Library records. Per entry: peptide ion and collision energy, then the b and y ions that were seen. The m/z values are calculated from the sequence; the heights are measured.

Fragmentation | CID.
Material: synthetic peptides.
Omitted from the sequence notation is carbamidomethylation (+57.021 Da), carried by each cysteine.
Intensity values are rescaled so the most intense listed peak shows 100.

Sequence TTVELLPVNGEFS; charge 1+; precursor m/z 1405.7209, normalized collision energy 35
544.298 1 b5
657.382 4 b6
749.346 100 y7
754.435 1 b7
853.503 7 b8
862.430 13 y8
967.546 4 b9
975.515 5 y9
1024.567 5 b10
1104.557 7 y10
1153.610 14 b11
1203.626 4 y11
1300.678 37 b12

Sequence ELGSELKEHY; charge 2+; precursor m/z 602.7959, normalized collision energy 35
182.081 20 y1
243.134 6 b2
319.140 14 y2
387.187 3 b4
409.706 1 y6 2+
448.183 9 y3
453.222 6 y7 2+
481.733 47 y8 2+
512.259 100 b9 2+
516.230 3 b5
538.275 37 y9 2+
576.278 22 y4
629.314 2 b6
689.362 27 y5
757.409 3 b7
818.404 11 y6
886.452 8 b8
905.436 7 y7
962.458 35 y8
1023.511 7 b9
1075.542 1 y9

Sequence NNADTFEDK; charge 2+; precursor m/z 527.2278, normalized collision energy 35
229.093 36 b2
262.140 15 y2
269.629 1 y4 2+
300.130 27 b3
391.182 10 y3
413.185 4 y7 2+
415.157 9 b4
470.206 18 y8 2+
516.205 12 b5
538.251 13 y4
639.298 26 y5
663.273 3 b6
754.325 68 y6
792.316 6 b7
825.362 100 y7
907.343 4 b8
939.405 3 y8